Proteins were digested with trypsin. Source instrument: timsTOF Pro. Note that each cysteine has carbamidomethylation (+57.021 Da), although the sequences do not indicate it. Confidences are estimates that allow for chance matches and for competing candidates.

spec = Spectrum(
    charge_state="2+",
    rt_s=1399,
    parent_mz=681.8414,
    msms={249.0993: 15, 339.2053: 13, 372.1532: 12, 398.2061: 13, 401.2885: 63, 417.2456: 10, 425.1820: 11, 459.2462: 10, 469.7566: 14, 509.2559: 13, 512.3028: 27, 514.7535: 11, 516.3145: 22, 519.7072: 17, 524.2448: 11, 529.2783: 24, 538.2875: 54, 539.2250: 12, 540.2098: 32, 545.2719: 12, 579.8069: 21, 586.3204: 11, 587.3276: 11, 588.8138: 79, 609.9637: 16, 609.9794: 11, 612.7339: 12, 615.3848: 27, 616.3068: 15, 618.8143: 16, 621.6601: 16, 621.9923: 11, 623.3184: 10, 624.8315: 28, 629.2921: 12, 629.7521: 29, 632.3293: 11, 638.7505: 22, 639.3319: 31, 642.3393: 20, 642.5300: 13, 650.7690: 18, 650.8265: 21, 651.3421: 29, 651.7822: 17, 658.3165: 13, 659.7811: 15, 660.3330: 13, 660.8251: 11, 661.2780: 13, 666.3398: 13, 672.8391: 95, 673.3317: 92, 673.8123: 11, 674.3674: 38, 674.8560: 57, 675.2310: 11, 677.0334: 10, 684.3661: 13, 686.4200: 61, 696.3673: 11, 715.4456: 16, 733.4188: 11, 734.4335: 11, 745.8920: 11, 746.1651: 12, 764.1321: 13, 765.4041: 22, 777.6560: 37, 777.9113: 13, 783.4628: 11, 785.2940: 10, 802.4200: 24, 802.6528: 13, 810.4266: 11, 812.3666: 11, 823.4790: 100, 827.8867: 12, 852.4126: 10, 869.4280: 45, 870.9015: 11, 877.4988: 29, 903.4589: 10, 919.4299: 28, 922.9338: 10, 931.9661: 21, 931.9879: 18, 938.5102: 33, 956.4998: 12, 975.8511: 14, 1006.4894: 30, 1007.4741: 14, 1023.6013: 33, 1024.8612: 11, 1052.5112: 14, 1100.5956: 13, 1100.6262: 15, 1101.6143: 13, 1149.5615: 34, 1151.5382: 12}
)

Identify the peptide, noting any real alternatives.
- DATHDHAVDIIR (prob. 99%)

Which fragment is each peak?
823.48 -> y7 | 672.84 -> p-18^2+ | 673.33 -> p-17^2+ | 588.81 -> y10^2+ | 401.29 -> y3 | 686.42 -> y6 | 538.29 -> y9^2+ | 938.51 -> y8 | 540.21 -> b5 | 615.38 -> y5 | 529.28 -> y9-18^2+ | 516.31 -> y4 | 579.81 -> y10-18^2+ | 469.76 -> y8^2+ | 425.18 -> b4

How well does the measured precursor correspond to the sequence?
From the calculated m/z, 681.8417, an error of -0.4 ppm follows.